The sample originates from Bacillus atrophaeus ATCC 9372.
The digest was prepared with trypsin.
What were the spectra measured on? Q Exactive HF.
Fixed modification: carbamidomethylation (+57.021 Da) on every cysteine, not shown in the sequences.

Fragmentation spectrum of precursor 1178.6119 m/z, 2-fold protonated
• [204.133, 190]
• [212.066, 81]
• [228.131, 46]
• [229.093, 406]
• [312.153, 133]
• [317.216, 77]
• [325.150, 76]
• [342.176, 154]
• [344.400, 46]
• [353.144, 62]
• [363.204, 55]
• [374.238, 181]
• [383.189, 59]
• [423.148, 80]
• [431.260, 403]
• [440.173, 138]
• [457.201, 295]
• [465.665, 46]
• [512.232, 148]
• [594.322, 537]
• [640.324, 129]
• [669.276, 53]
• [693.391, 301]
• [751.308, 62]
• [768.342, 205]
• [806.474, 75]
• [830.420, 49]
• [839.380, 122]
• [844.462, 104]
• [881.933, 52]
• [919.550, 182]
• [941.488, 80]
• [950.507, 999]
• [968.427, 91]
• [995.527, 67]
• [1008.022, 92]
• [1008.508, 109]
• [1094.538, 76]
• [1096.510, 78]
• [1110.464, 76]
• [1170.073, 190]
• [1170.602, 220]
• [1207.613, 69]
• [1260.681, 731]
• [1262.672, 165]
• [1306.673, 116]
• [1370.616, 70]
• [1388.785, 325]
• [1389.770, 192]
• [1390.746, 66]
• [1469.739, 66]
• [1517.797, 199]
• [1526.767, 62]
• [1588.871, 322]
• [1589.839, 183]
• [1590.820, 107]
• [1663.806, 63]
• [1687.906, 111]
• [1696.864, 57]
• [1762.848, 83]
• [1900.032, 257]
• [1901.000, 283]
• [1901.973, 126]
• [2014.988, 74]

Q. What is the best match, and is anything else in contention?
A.
1) NNLDPDVAEKPEDLIVYGGIGK (0.90)

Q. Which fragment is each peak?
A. {"204.133": "y2", "317.216": "y3", "374.238": "y4", "431.260": "y5", "594.322": "y6", "693.391": "y7", "806.474": "y8", "919.550": "y9", "1260.681": "y12", "1388.785": "y13", "1517.797": "y14", "1588.871": "y15", "1687.906": "y16", "844.462": "y16^2+", "1900.032": "y18", "950.507": "y18^2+", "1008.022": "y19^2+", "229.093": "b2", "342.176": "b3", "457.201": "b4", "669.276": "b6", "768.342": "b7", "839.380": "b8", "968.427": "b9", "1096.510": "b10", "1663.806": "b15", "881.933": "b16^2+", "941.488": "y18-H2O^2+", "212.066": "b2-NH3", "325.150": "b3-NH3", "440.173": "b4-NH3", "1170.073": "parent-NH3^2+", "228.131": "int. NL", "312.153": "int. PDV", "383.189": "int. PDVA", "512.232": "int. PDVAE", "640.324": "int. PDVAEK"}

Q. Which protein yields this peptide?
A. Urocanate hydratase (hutU, A0ABM5M2R1), residues 32 to 53.

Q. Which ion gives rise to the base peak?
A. Ion: y18^2+. m/z: 950.507. Corresponds to the last 18 residues (PDVAEKPEDLIVYGGIGK), charge 2+.

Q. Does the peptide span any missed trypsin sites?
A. Missed sites: 0.